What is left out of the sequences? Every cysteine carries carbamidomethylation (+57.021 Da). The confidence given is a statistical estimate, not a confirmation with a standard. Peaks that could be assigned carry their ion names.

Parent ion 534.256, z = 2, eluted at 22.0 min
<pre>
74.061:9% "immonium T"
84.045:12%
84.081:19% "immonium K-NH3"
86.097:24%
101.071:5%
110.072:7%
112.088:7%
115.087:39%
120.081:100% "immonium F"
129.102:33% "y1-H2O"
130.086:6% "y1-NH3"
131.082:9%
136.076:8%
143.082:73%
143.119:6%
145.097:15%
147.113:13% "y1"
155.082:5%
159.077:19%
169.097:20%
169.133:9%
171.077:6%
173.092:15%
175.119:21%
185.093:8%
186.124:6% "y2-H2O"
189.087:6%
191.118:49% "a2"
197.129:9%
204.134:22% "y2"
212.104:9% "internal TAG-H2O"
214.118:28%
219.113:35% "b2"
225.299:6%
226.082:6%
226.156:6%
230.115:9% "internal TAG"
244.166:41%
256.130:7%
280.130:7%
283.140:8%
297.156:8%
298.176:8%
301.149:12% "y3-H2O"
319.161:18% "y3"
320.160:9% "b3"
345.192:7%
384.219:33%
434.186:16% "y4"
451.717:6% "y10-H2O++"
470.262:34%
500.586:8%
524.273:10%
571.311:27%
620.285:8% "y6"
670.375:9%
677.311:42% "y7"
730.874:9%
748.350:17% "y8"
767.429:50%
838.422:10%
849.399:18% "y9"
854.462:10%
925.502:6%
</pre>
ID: FATAGSVDDGK
Chance of being right: 99%
Mods: none
Calculated mass: 1066.4931 Da
Share of listed intensity explained: 41%
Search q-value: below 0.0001
From protein: sulfate adenylyltransferase (OGH68_29610, A0ABY6IEA2)
Location: 20-30
Protein's organism: Streptomyces peucetius
Measured neutral mass: 1066.497 Da
Order taken from the database: F1-A2, S6-V7
Likely also present: AAASPVTPEPK, charge 2, m/z 534.29; its peaks: b2 143.082, b3 214.118, y2 244.166, y4 470.262, y5 571.311, y6 670.375, y7 767.429, y8 854.462, y9 925.502

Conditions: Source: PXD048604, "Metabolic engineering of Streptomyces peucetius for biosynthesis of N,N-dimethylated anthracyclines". The sample comes from Streptomyces peucetius subsp. caesius. The protease used was trypsin. These are HCD spectra acquired on Q Exactive HF.